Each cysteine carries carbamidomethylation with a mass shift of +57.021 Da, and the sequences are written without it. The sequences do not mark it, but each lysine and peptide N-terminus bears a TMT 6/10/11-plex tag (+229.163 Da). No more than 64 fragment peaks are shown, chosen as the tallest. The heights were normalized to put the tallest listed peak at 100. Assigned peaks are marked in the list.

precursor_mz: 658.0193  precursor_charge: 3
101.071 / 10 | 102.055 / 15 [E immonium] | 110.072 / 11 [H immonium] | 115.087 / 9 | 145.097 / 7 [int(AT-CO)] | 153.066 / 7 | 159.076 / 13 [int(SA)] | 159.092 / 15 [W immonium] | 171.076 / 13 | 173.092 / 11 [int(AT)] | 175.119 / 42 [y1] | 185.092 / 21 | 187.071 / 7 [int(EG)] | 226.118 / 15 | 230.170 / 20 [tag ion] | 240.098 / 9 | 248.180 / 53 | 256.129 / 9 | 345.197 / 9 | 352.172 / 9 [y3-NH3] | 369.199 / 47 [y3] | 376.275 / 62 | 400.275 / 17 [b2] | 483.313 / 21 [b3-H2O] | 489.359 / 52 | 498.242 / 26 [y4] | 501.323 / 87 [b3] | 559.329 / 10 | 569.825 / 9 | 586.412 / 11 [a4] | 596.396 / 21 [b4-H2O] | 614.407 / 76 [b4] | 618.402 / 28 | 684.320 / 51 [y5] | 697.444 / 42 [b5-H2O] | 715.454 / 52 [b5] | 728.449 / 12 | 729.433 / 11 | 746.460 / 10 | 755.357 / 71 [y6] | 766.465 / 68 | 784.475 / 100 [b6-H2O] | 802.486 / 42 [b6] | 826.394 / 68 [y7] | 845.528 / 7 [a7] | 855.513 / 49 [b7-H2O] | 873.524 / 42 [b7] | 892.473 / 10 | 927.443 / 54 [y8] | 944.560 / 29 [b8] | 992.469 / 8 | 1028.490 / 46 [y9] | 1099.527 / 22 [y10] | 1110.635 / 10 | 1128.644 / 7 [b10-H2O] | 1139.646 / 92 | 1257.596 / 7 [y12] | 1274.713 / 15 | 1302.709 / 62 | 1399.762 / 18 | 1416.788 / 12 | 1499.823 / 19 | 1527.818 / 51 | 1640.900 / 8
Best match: GITITSAATTAAWEGHR (confidence 99%)
Modified residues: only the fixed ones | Elemental formula: C83[13C]4H139N24[15N]O27 | Calculated mass: 1971.0377 Da | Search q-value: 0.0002 | Order not shown by the fragments: G1-I2, G15-H16

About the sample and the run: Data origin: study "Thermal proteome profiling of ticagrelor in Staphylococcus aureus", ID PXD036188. Species: Staphylococcus aureus. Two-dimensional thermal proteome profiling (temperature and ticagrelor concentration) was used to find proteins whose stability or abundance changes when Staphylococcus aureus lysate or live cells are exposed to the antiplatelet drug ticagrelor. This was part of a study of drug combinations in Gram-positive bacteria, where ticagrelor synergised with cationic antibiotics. Conditions of this sample: tmt mix: ticagrelor doses and temperatures (2D thermal proteome profiling). Proteins were cut into peptides with trypsin. Source instrument: Q Exactive.